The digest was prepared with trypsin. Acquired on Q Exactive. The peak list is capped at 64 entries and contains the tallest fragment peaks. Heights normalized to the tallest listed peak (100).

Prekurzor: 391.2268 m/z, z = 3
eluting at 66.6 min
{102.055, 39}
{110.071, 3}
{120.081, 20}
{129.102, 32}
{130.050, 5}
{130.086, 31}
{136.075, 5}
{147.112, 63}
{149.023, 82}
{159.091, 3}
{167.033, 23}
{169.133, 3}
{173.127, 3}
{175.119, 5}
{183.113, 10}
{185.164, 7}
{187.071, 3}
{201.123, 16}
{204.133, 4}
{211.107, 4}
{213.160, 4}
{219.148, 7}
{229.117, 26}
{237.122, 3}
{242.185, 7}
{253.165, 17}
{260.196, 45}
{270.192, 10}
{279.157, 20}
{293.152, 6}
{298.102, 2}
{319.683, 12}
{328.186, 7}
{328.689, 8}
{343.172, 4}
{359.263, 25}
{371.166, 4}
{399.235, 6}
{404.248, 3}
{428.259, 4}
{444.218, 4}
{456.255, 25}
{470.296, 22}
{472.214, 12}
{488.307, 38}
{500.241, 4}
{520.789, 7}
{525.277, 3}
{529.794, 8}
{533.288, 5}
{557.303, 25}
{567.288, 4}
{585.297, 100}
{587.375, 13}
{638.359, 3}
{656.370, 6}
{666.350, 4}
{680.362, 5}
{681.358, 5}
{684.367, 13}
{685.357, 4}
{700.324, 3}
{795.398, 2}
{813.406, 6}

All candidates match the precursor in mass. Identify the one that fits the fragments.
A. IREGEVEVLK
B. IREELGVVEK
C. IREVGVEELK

A

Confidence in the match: 99%
Peaks accounted for: 102.055 -> immonium E; 129.102 -> y1-H2O; 130.086 -> y1-NH3; 147.112 -> y1; 185.164 -> int(VL-CO); 187.071 -> int(EG); 201.123 -> int(EV-CO); 211.107 -> int(EV-H2O); 213.160 -> int(VL); 229.117 -> int(EV); 242.185 -> y2-H2O; 253.165 -> b2-NH3; 260.196 -> y2; 270.192 -> b2; 293.152 -> b5++; 328.186 -> int(VEV); 343.172 -> int(REG); 359.263 -> y3; 399.235 -> b3; 428.259 -> a4; 456.255 -> b4; 470.296 -> y4-H2O; 472.214 -> int(REGE); 488.307 -> y4; 520.789 -> y9-H2O++; 529.794 -> y9++; 557.303 -> a5; 567.288 -> b5-H2O; 585.297 -> b5; 587.375 -> y5; 656.370 -> a6; 666.350 -> b6-H2O; 684.367 -> b6; 795.398 -> b7-H2O; 813.406 -> b7